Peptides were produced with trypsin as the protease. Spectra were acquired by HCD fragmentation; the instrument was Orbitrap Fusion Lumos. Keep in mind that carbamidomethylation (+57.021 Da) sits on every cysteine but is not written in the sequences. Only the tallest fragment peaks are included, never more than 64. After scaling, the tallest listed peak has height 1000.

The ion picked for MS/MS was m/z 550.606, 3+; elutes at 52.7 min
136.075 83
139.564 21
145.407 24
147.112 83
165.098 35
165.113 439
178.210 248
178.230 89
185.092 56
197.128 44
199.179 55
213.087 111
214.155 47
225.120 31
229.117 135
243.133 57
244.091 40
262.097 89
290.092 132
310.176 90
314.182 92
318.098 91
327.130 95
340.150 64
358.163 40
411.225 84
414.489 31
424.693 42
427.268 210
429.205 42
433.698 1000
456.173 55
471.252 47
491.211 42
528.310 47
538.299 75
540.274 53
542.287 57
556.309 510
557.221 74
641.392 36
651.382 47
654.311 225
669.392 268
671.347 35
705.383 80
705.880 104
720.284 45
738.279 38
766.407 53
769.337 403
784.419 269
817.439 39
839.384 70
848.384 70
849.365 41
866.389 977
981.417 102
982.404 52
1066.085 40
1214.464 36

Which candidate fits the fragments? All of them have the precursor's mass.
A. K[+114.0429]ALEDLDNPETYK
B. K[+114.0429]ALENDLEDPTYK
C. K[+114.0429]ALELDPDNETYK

Choose C, K[+114.0429]ALELDPDNETYK. b and y ions with a match: 11 for A, 6 for B and 14 for C.

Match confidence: 99%
Peak assignments:
mz,ion
136.08,Imm-Y
147.11,y1
185.09,int DP-CO
213.09,int DP
229.12,int LD
243.13,int LE
244.09,int NE
310.18,y2
314.18,b2
327.13,int PDN
340.15,int ELD-H2O
358.16,int ELD
411.23,y3
424.69,y7-H2O++
427.27,b3
433.70,y7++
456.17,int PDNE
491.21,y8++
528.31,a4
538.30,b4-H2O
556.31,b4
557.22,int PDNET
651.38,b5-H2O
654.31,y5
669.39,b5
720.28,int PDNETY
766.41,b6-H2O
769.34,y6
784.42,b6
848.38,y7-H2O
849.37,y7-NH3
866.39,y7
981.42,y8